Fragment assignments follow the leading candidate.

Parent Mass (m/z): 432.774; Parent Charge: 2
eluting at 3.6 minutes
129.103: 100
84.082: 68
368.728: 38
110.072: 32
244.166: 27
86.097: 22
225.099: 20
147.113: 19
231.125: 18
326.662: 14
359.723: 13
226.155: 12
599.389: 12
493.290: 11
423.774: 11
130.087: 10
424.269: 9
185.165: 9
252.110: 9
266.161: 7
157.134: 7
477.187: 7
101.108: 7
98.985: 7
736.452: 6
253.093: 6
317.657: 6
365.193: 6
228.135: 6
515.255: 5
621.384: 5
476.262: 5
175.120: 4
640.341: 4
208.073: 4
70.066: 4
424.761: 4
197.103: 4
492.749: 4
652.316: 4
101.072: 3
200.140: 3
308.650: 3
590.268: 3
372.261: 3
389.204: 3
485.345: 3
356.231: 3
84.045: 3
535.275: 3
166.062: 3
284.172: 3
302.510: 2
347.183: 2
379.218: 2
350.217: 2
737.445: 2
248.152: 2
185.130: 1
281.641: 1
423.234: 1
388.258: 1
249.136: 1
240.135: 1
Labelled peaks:
- y1, 147.113
- y2, 244.166
- y3, 372.261
- y4, 485.345
- y5, 599.389
- y6, 736.452
- y6²⁺, 368.728
- b2, 266.161
- b4, 493.290
- b5, 621.384
- b6²⁺, 359.723
- y1-H2O, 129.103
- y1-NH3, 130.087
- y2-H2O, 226.155
- b2-H2O, 248.152
- b2-NH3, 249.136
- b4-NH3, 476.262
- a1, 101.108
- p-H2O²⁺, 423.774
- int. NLK, 356.231
- int. HNL, 365.193
- Imm-P, 70.066
- Imm-K-NH3, 84.082
- Imm-L/I, 86.097
- Imm-H, 110.072
Sequences that fit:
  KHNLKPK (99%)
Mods: none; Elemental formula: C39H69N13O9; Theoretical neutral mass: 863.5341 Da; Share of listed intensity explained: 69%; Backbone bonds with an ion: 6 of 6; Protein: 60S ribosomal protein L29 (100115975, A0A7M7G7N2); Precursor neutral mass: 863.533 Da; Residues the ladder does not order: none

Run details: Taxon: Nasonia vitripennis. The protease used was trypsin. MS used: Q Exactive HF.